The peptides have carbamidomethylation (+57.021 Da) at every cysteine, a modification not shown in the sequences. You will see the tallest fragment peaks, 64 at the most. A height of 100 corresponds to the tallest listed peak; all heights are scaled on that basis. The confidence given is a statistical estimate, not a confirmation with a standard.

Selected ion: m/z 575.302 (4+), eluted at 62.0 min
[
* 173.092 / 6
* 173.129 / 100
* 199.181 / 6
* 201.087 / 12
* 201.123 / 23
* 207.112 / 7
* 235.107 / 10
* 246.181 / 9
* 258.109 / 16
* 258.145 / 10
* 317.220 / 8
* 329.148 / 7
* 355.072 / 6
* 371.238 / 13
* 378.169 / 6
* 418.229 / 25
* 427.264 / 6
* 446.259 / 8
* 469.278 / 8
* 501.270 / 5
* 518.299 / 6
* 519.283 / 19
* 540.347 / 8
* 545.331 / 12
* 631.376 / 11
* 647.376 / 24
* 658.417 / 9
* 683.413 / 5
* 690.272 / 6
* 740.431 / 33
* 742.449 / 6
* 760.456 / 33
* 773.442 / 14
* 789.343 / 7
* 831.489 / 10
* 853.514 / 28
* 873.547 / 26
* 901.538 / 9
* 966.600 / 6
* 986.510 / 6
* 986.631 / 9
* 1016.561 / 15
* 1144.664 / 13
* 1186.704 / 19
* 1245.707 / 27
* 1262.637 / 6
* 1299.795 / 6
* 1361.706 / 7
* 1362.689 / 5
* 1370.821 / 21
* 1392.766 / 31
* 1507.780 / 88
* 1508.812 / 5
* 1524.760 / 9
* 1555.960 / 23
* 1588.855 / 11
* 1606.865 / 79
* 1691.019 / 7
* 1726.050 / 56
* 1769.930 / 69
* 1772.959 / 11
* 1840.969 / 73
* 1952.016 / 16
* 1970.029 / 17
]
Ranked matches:
#1 SLGAEAYVDFTKDKDIVEAVK	0.99
Modifications: none | Cleavages seen: 18 of 20
Peak annotations: 173.092: internal AE-28; 173.129: a2; 201.087: internal AE; 201.123: b2; 207.112: internal AY-28; 235.107: internal AY; 246.181: y2; 258.109: internal GAE; 258.145: b3; 317.220: y3; 329.148: internal GAEA; 378.169: internal YVD; 446.259: y4; 545.331: y5; 658.417: y6; 773.442: y7; 901.538: y8; 1016.561: y9; 1144.664: y10; 1245.707: y11; 1392.766: y12; 1507.780: y13; 1588.855: y14-18; 1606.865: y14; 1769.930: y15; 1840.969: y16; 1952.016: y17-18; 1970.029: y17
Probably mixed in: GIGKAIAEILLKTPSSK [z=3] - 418.229: y4; 427.264: b5; 540.347: b6; 647.376: y6; 740.431: b8; 760.456: y7; 853.514: b9; 966.600: b10; 986.631: y9; 1186.704: y11; 1299.795: y12; 1370.821: y13

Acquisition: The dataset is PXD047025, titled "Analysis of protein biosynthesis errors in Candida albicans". The sample material stems from Candida albicans. Sample conditions: strain: T0; genotype: wild type; material: cells; medium: YPD; time: exponential phase (OD 1.0-1.5). Proteins were cut into peptides with trypsin. Data were collected on Q Exactive.